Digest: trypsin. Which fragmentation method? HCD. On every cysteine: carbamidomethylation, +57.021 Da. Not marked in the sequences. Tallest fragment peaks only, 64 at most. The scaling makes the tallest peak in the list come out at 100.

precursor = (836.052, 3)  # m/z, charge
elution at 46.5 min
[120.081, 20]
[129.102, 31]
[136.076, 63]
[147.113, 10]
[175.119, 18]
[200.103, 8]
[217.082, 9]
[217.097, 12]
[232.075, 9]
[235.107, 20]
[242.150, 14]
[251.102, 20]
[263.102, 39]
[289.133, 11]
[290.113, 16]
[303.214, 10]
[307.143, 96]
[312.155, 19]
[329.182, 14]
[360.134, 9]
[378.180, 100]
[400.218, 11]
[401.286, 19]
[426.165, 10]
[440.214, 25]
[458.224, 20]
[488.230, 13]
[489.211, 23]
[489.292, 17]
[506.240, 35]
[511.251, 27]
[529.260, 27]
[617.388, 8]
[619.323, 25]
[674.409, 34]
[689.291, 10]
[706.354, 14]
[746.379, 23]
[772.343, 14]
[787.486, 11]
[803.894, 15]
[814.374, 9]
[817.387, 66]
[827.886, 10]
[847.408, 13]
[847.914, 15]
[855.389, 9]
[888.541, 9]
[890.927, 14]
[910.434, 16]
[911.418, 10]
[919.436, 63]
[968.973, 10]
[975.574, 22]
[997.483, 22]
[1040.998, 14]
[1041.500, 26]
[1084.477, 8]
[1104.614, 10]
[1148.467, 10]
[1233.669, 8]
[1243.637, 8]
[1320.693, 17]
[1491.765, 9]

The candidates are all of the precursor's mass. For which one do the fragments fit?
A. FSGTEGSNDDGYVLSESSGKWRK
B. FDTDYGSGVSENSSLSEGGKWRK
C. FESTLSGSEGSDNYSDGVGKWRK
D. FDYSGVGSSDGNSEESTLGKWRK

Select D (FDYSGVGSSDGNSEESTLGKWRK). The b and y ion matches total 6 for A, 6 for B, 5 for C and 22 for D.

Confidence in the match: 99%
Assigned peaks: y1+ (147.113); y2+ (303.214); y3+ (489.292); y4+ (617.388); y5+ (674.409); y6+ (787.486); y7+ (888.541); y8+ (975.574); y9+ (1104.614); y10+ (1233.669); y11+ (1320.693); y13+ (1491.765); y13++ (746.379); y14++ (803.894); y15++ (847.408); y16++ (890.927); y17++ (919.436); y18++ (968.973); y19++ (997.483); y20++ (1040.998); b2+ (263.102); b3+ (426.165); y1-H2O+ (129.102); y17-H2O++ (910.434); a2+ (235.107); immonium F (120.081); immonium Y (136.076); y15++ isotope (847.914); y20++ isotope (1041.500)